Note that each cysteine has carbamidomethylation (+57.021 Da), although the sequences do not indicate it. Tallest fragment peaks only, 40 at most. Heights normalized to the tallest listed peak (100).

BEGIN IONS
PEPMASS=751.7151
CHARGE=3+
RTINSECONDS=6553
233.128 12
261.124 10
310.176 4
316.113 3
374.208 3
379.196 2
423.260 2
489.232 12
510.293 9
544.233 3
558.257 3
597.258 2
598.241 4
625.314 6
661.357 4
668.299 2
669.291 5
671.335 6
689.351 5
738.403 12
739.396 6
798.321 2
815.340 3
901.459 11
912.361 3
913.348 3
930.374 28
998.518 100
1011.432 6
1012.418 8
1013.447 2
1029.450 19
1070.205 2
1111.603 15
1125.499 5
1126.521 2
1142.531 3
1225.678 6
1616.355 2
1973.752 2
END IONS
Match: NGSGLDAAEDVLLPYLDSLYK [99%]
Mods: none
Molecular formula: C101H157N23O35
Error: +1.0 ppm
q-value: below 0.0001
From protein: cysteine--tRNA ligase (SMACR_03362, A0A8S8ZV43)
Position in protein: 227-247
Species: Sordaria macrospora
Residues whose order the peaks leave open: N1-D6, A7-E9, Y20-K21
Assignments: 233.13 [internal PY-CO]; 261.12 [internal PY]; 310.18 [y2]; 316.11 [internal AED]; 374.21 [internal LPY]; 423.26 [y3]; 489.23 [internal PYLD]; 510.29 [y4]; 544.23 [b6]; 597.26 [b7-H2O]; 598.24 [b7-NH3]; 625.31 [y5]; 668.30 [b8-H2O]; 669.29 [b8-NH3]; 689.35 [internal PYLDSL]; 738.40 [y6]; 798.32 [b9-NH3]; 815.34 [b9]; 901.46 [y7]; 912.36 [b10-H2O]; 913.35 [b10-NH3]; 930.37 [b10]; 998.52 [y8]; 1011.43 [b11-H2O]; 1012.42 [b11-NH3]; 1029.45 [b11]; 1111.60 [y9]; 1125.50 [b12-NH3]; 1142.53 [b12]

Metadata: Biological source: Sordaria macrospora. The sample: strain: R19027 (wild type); genotype: wild type; genome: PRJNA391581; material: mycelium; time: 7 days; medium: BMM liquid medium; method: trypsin digestion, pH 8. Cleaved with trypsin.